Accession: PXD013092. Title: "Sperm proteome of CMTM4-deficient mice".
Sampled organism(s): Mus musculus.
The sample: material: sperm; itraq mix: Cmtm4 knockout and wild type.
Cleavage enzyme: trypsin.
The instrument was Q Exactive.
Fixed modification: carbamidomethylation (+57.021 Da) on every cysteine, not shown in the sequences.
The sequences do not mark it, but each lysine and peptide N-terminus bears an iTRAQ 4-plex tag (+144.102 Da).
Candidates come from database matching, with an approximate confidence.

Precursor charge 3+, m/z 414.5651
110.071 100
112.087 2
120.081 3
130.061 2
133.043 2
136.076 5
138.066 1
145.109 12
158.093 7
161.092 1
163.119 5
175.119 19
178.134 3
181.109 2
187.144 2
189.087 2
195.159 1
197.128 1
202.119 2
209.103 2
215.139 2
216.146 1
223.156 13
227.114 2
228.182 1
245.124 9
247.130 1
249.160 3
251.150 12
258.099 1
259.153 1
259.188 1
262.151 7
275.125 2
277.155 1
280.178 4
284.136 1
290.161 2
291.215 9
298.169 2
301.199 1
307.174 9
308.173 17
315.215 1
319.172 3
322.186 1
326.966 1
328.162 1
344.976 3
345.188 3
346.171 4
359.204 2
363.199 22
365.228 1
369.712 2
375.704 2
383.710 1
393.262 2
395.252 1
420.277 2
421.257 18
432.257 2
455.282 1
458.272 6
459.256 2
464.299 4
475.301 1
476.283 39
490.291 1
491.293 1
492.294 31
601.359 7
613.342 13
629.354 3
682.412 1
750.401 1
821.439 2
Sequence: YLAHHLTSR - confident
Mods: only the fixed ones
Chemical formula: C53[13C]3H88N17[15N]O14
Calculated monoisotopic mass: 1240.6798 Da
Mass error: -5.1 ppm
Matched intensity: 85%
Cleavages seen: 8 of 8
Stretches of unproven order: none
Explained peaks: 175.119 y1, 262.151 y2, 363.199 y3, 476.283 y4, 613.342 y5, 307.174 y5++, 750.401 y6, 375.704 y6++, 821.439 y7, 308.173 b1, 421.257 b2, 492.294 b3, 629.354 b4, 383.710 b5++, 158.093 y1-NH3, 245.124 y2-NH3, 345.188 y3-H2O, 346.171 y3-NH3, 458.272 y4-H2O, 459.256 y4-NH3, 298.169 y5-H2O++, 280.178 a1, 393.262 a2, 464.299 a3, 601.359 a4, 161.092 internal-TS-CO, 181.109 internal-AH-CO, 187.144 internal-LT-CO, 189.087 internal-TS, 197.128 internal-LT-H2O, 209.103 internal-AH, 215.139 internal-LT, 223.156 internal-HL-CO, 247.130 internal-HH-CO, 251.150 internal-HL, 275.125 internal-HH, 322.186 internal-LAH, 110.071 Imm-H, 112.087 Imm-R-NH3, 136.076 Imm-Y, 145.109 intact tag